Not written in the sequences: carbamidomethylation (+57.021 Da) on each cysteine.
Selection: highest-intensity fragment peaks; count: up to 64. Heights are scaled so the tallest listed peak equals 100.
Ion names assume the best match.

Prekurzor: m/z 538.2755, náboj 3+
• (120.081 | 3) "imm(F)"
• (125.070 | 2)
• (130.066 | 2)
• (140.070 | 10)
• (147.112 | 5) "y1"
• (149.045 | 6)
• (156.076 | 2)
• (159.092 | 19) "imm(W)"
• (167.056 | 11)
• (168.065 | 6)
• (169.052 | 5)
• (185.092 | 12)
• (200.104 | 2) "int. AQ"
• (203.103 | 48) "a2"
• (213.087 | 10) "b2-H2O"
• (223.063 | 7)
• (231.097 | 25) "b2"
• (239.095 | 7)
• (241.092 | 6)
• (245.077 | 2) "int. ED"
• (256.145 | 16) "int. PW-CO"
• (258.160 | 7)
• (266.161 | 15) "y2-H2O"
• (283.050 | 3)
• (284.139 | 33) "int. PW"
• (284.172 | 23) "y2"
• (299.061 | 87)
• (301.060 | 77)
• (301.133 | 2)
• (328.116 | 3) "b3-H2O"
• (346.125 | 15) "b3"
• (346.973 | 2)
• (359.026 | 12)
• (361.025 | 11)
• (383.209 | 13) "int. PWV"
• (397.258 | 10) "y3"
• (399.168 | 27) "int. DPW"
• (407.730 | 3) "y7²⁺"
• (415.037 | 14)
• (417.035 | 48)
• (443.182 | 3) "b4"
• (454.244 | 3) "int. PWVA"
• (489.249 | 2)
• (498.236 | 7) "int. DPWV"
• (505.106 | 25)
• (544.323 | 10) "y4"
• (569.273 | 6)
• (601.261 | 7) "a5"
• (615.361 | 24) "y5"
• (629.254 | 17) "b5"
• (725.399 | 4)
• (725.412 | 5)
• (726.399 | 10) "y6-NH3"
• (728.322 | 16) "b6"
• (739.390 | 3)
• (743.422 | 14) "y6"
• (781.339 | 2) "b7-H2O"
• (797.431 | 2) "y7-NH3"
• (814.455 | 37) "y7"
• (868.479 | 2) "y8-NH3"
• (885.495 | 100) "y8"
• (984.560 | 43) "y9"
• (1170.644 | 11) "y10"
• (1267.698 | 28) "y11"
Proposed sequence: TEDPWVAAQAFIHK
Est. probability: 0.99
Other contenders: n/a
Mods: none
Elemental formula: C75H109N19O21
Precursor mass error: +0.1 ppm
Share of listed intensity explained: 61%
Bond coverage: 12 of 13
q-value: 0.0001
Precursor neutral mass: 1611.805 Da

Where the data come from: The study's record names Spodoptera frugiperda and Trichoplusia ni. Conditions of this sample: strain: High Five; material: cells; extract: tryptic peptides, high pH reversed-phase prefractionated; method: MaxQuant Andromeda peak list, HCD FTMS. The protease used was trypsin. Processing: isotope clusters collapsed and converted to charge 1; other peaks left as measured.